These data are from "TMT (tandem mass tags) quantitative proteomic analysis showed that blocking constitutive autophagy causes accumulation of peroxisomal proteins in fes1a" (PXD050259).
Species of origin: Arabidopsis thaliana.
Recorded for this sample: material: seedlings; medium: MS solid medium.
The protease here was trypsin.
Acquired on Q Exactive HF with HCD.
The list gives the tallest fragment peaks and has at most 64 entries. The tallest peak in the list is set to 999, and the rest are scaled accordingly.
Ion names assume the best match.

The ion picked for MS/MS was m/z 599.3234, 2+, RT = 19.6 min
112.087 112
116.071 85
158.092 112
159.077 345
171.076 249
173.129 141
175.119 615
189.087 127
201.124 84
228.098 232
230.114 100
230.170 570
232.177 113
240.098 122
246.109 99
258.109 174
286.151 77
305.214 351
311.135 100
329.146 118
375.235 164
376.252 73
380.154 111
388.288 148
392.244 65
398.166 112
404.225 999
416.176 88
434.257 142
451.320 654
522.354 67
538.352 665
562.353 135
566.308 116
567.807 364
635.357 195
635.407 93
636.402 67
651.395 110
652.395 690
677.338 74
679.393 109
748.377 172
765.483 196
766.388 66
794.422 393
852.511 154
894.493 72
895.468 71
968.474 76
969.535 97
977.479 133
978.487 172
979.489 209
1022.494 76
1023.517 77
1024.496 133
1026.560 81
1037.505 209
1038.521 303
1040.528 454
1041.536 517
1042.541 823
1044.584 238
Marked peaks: 175.12 [y1], 404.23 [y3], 392.24 [b1], 566.31 [b3], 679.39 [b4], 794.42 [b5], 895.47 [b6], 1023.52 [b7], 158.09 [y1-NH3], 286.15 [y2-NH3], 651.40 [a4], 112.09 [imm R-NH3], 305.21 [tag ion]
Candidate: (+304.21)-SSSLDTQR
Chance of being right: 99%
Formula: C42[13C]7H85N13[15N]2O19
Theoretical neutral mass: 1196.6322 Da
Precursor error: +0.1 ppm
Cleavages seen: 6 of 7
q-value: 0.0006
Neutral mass: 1196.632 Da
Residues the ladder does not order: none